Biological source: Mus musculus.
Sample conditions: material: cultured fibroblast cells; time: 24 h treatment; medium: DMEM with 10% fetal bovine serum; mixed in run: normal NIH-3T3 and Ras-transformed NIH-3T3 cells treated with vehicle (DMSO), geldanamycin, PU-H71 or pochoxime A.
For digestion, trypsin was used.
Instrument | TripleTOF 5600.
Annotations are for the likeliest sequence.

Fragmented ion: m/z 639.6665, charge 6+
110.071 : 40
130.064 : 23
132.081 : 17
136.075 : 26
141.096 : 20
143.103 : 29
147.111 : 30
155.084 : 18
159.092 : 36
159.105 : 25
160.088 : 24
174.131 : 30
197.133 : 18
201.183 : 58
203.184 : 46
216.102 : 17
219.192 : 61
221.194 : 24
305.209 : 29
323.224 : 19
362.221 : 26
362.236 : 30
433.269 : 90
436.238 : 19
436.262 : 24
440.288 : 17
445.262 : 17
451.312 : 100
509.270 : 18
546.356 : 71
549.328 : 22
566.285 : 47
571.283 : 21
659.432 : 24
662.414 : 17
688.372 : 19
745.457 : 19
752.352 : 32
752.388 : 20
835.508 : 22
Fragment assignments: 451.312 y1 | 835.508 y5 | 362.236 b1 | 509.270 b2 | 566.285 b3 | 752.352 b4 | 110.071 imm(H) | 159.092 imm(W) | 305.209 intact tag
Candidate: (itraq8)-GM(ox)GWVQFSSQEELQNALQQEHHIIDGVK(itraq8) 60%
Measured neutral mass: 3831.955 Da